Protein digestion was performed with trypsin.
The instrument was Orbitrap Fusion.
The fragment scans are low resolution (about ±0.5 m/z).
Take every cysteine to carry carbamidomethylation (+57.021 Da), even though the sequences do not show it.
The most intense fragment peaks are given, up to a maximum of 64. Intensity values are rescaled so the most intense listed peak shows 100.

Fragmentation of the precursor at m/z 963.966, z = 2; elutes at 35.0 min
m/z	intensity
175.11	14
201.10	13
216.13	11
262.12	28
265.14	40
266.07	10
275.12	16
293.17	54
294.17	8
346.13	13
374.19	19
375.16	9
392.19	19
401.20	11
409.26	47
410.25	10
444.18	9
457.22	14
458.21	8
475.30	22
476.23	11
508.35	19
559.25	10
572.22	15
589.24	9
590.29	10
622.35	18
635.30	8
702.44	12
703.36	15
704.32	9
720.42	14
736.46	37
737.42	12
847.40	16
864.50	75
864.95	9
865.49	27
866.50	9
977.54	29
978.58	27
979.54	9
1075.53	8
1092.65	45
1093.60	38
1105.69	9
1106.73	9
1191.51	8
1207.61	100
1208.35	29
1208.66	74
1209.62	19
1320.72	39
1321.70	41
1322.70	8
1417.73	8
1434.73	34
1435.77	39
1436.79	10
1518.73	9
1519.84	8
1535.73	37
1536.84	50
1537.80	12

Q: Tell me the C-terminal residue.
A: R, arginine.

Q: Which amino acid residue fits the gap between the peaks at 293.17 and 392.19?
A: The observed gap, 99.02, agrees with the residue mass of valine (V), 99.07.

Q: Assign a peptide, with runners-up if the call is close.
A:
#1 EYVTNLDDIQNNVFSR, confident, 99%

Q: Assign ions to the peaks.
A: {"y10": 1207.61, "y7": 864.50, "b2": 293.17, "y3": 409.26, "y9": 1092.65, "a2": 265.14, "y11": 1320.72, "y9+i": 1093.60, "y13": 1535.73, "y6": 736.46, "y12": 1434.73, "y8": 977.54, "y2": 262.12, "b4-H2O": 475.30, "y4": 508.35, "b3": 392.19, "b3-H2O": 374.19, "y5": 622.35, "y7-NH3": 847.40, "b2-H2O": 275.12, "b6-NH3": 703.36, "b6": 720.42, "y1": 175.11, "y6+i": 737.42, "b6-H2O": 702.44, "b5-NH3": 590.29, "y3+i": 410.25, "b5-H2O": 589.24, "b13": 1518.73, "b13+i": 1519.84, "b10": 1191.51, "y12-NH3": 1417.73, "y9-NH3": 1075.53}

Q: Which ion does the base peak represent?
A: That peak, m/z 1207.61, is y10: the last 10 residues (DDIQNNVFSR), charge 1+.

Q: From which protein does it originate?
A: SMC domain protein (Nmar_1245, A9A1G2), residues 521 to 536.

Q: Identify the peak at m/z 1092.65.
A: Identity of m/z 1092.65: y9 - the last 9 residues (DIQNNVFSR), charge 1+.